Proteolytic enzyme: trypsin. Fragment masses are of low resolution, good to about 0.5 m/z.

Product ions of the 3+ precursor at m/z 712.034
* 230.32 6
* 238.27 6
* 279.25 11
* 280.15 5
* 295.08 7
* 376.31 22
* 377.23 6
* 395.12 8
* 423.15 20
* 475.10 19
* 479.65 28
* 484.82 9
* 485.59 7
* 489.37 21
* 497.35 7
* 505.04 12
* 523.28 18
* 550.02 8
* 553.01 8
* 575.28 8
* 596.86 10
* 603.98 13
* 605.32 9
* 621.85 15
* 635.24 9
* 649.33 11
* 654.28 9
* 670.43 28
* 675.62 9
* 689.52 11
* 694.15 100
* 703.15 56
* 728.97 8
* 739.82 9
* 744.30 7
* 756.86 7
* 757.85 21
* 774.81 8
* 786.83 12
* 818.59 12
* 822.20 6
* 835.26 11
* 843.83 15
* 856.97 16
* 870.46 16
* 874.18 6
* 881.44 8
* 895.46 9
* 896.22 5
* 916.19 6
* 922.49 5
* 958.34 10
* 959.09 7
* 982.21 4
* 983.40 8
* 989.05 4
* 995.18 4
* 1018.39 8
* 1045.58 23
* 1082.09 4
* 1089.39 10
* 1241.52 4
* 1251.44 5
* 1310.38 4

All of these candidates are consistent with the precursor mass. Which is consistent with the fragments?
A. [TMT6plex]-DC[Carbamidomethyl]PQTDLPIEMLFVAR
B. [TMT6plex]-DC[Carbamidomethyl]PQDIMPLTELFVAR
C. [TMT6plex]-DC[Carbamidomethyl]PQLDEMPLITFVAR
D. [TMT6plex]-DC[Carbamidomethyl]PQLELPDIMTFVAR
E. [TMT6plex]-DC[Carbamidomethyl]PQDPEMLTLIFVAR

Option B. Ion types: b and y; matched: 5 for A, 10 for B, 6 for C, 4 for D and 5 for E.

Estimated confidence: 99%
Fragment annotation: 475.10 y8++ or y4-NH3, 505.04 b2, 523.28 y9++, 605.32 y5, 694.15 y12-H2O++ or y12-NH3++, 703.15 y12++, 757.85 y13-H2O++, 835.26 y7, 895.46 y15++ or b13++, 958.34 b6, 1045.58 y9, 1089.39 b7